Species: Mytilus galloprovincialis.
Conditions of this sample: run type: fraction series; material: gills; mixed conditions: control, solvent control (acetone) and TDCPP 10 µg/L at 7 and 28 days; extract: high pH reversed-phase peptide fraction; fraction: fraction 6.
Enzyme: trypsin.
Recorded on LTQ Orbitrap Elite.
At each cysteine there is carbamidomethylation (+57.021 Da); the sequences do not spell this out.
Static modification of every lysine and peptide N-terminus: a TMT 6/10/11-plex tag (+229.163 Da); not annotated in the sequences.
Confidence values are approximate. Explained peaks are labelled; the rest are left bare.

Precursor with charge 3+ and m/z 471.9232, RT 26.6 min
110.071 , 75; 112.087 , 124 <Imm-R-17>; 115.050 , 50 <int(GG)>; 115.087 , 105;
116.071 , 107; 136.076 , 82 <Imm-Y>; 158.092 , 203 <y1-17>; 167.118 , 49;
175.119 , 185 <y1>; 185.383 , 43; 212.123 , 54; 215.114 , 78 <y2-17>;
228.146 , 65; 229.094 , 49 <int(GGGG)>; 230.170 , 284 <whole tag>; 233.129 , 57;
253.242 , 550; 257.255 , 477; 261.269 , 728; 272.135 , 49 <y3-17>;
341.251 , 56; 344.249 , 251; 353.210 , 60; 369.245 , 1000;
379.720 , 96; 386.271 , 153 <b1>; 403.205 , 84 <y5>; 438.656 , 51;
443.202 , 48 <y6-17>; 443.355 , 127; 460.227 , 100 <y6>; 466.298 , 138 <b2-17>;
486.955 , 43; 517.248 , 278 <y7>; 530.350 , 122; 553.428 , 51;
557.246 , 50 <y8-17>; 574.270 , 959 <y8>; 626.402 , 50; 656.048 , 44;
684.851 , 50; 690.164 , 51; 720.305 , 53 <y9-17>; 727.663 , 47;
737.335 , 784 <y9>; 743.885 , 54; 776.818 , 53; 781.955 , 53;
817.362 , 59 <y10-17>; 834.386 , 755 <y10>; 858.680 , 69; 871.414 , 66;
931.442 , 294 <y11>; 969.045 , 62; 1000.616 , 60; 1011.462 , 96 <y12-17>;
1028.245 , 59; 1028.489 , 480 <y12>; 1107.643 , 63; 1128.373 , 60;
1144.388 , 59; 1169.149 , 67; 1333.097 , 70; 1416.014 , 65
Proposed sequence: RPPPYGGGGGGGR, 0.99
Formula: C58[13C]4H97N20[15N]O17; Precursor error: +0.1 ppm; Bonds covered: 9 of 12; From protein: RNA-binding protein 4 (MGAL_10B084481, A0A8B6FIE8); Taxon: Mytilus galloprovincialis; Precursor neutral mass: 1412.748 Da; Residues the ladder does not order: none